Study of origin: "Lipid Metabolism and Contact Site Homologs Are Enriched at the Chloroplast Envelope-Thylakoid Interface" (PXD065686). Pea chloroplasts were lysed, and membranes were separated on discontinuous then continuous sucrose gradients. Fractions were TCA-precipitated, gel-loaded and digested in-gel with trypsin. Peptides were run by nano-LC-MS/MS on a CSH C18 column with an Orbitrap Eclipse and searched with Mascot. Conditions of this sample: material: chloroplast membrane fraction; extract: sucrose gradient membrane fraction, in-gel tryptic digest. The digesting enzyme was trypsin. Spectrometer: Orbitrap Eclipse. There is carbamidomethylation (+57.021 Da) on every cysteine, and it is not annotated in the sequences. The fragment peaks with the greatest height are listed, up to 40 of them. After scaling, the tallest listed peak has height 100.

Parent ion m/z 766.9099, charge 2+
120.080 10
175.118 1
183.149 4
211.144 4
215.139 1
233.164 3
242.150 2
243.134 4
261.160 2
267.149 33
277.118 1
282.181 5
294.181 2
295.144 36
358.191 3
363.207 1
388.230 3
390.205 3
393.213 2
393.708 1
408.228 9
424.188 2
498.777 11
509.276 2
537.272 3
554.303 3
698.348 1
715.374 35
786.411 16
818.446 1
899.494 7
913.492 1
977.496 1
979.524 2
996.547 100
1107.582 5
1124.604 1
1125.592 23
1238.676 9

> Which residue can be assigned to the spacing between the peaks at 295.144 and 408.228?
With a residue mass of 113.084, leucine or isoleucine (L/I) matches the gap of 113.084.

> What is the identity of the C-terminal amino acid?
It is arginine (R).

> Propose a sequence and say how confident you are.
1. FFIQ(deam)PLAPTEAAAR (99%)

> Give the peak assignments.
996.55,y10
295.14,b2
715.37,y7
267.15,a2
1125.59,y11
786.41,y8
498.78,y10(2+)
120.08,imm F
408.23,b3
1238.68,y12
899.49,y9
282.18,internal PLA
1107.58,y11-H2O
243.13,internal IQ(deam)
211.14,internal PL
183.15,internal PL-CO
537.27,b4
358.19,y7(2+)
390.21,internal FIQ(deam)
233.16,internal FI-CO
388.23,y4
261.16,internal FI
979.52,y10-NH3
509.28,a4
215.14,internal IQ(deam)-CO
698.35,y7-NH3
175.12,y1
393.71,y8(2+)
818.45,b7

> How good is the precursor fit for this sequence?
The computed m/z is 766.9090; the error is therefore +1.2 ppm.